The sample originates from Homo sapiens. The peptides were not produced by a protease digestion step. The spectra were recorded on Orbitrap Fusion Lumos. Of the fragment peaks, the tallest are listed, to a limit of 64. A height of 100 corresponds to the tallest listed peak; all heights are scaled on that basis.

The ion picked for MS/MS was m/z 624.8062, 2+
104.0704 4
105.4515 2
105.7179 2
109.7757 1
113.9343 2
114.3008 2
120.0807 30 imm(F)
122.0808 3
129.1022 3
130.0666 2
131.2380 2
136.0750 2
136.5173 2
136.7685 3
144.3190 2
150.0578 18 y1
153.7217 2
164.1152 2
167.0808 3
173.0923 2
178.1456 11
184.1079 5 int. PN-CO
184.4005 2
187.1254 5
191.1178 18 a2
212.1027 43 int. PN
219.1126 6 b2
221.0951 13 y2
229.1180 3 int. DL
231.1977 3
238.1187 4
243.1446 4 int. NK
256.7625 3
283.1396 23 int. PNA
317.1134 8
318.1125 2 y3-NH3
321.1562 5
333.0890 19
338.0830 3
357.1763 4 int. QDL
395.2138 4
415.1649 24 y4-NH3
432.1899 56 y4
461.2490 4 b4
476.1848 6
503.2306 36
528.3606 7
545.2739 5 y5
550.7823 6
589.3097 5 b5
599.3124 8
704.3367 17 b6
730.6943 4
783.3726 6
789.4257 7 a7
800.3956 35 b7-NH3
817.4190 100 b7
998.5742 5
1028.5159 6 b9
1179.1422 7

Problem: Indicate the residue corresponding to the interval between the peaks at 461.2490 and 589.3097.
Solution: Between the peaks lies a gap of 128.0607, matching glutamine (Q), for which the residue mass is 128.0586.

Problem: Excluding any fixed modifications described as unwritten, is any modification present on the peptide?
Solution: Modifications to report: none.

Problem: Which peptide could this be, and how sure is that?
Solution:
1. FANKQDLPNAM (99%)

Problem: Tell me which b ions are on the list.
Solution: b2, b4, b5, b6, b7 and b9.